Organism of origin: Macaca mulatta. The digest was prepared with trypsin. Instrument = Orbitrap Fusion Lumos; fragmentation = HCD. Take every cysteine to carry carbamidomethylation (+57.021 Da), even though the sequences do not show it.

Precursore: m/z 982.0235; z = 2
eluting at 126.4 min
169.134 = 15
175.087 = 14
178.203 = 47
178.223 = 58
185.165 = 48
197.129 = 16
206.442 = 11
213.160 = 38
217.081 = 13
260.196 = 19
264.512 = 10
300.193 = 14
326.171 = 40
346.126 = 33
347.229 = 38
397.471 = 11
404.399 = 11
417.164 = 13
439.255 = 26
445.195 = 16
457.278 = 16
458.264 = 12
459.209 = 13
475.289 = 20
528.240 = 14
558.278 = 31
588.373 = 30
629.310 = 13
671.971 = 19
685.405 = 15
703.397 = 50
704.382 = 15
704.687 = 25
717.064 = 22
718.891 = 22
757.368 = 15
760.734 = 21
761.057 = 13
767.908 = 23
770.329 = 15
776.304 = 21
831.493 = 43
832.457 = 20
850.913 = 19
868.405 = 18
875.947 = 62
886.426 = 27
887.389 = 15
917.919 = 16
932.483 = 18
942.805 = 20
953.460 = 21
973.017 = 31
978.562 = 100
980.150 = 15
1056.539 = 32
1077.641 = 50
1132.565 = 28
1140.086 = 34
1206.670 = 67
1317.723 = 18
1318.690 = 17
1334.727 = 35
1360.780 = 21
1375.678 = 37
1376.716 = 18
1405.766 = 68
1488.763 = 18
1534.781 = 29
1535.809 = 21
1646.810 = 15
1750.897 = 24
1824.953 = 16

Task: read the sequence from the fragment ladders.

Since the precursor at m/z 982.0235 has charge 2+, its neutral mass is 1962.032 Da.

The y ions, taken from the C-terminus, build up from water plus a proton (19.018):
y2 260.196: +241.178 = a gap consistent with K + L/I
y3 347.229: +87.033 = S
y4 475.289: +128.060 = Q
y5 588.373: +113.084 = L/I
y6 703.397: +115.024 = D
y7 831.493: +128.096 = K
y8 978.562: +147.069 = F
y9 1077.641: +99.079 = V
y10 1206.670: +129.029 = E
y11 1334.727: +128.057 = Q
y12 1405.766: +71.039 = A
y 1750.897: +345.131 = an unresolved gap
Final y -> MH+: 212.14 = a gap consistent with L/I + V

b series read N-terminus first; origin at a proton (1.007):
b2 213.160: +212.153 = a gap consistent with L/I + V
b3 300.193: +87.033 = S
b5 558.278: +258.085 = tentatively E + E
b6 629.310: +71.032 = A
b7 757.368: +128.058 = Q
b8 886.426: +129.058 = E
b10 1132.565: +246.139 = a gap consistent with F + V
b12 1375.678: +243.113 = a gap consistent with D + K, or G + W
b13 1488.763: +113.085 = L/I

These singly charged ions give only part of the sequence: (212.153 Da)S(258.085 Da)AQEVFKDLQS(241.178 Da). Each L may be isoleucine.

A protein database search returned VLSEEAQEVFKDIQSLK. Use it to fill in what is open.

- VL: calculated 212.152, observed 212.153
- EE: calculated 258.085, observed 258.085
- LK: calculated 241.179, observed 241.178
Its calculated mass is 1962.031 Da, and the precursor gives 1962.032.

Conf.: very high, 99%
What each peak is:
| m/z | ion |
|---|---|
| 185.165 | a2 |
| 213.160 | b2 |
| 217.081 | internal SE |
| 260.196 | y2 |
| 300.193 | b3 |
| 346.126 | internal SEE |
| 347.229 | y3 |
| 417.164 | internal SEEA |
| 457.278 | y4-H2O |
| 458.264 | y4-NH3 |
| 459.209 | internal LSEE |
| 475.289 | y4 |
| 558.278 | b5 |
| 588.373 | y5 |
| 629.310 | b6 |
| 703.397 | y6 |
| 757.368 | b7 |
| 767.908 | y13 2+ |
| 831.493 | y7 |
| 868.405 | b8-H2O |
| 875.947 | y15 2+ |
| 886.426 | b8 |
| 932.483 | y16 2+ |
| 973.017 | prec-H2O 2+ |
| 978.562 | y8 |
| 1077.641 | y9 |
| 1132.565 | b10 |
| 1206.670 | y10 |
| 1317.723 | y11-NH3 |
| 1334.727 | y11 |
| 1375.678 | b12 |
| 1405.766 | y12 |
| 1488.763 | b13 |
| 1646.810 | y14-NH3 |
| 1750.897 | y15 |